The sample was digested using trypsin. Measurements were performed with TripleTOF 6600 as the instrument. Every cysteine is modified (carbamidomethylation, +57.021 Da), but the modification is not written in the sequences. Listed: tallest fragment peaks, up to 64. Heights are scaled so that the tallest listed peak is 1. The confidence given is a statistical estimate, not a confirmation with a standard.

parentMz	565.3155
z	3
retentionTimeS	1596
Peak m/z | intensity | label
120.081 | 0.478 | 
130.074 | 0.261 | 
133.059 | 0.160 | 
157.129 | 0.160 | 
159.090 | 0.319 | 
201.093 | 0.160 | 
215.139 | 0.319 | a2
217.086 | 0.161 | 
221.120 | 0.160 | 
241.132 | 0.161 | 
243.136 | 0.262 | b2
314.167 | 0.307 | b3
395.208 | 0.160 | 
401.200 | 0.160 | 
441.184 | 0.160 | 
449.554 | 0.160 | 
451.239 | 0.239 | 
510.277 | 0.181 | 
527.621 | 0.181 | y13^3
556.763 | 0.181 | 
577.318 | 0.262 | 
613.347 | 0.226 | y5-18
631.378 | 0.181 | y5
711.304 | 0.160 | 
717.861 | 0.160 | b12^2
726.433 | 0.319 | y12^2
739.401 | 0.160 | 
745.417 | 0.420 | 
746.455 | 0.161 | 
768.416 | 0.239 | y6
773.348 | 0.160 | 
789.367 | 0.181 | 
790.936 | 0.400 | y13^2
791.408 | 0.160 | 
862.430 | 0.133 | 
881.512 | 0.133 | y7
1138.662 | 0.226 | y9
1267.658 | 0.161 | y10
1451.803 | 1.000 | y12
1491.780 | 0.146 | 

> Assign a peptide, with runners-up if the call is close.
IEAIEKEIHEIELK, probability 99%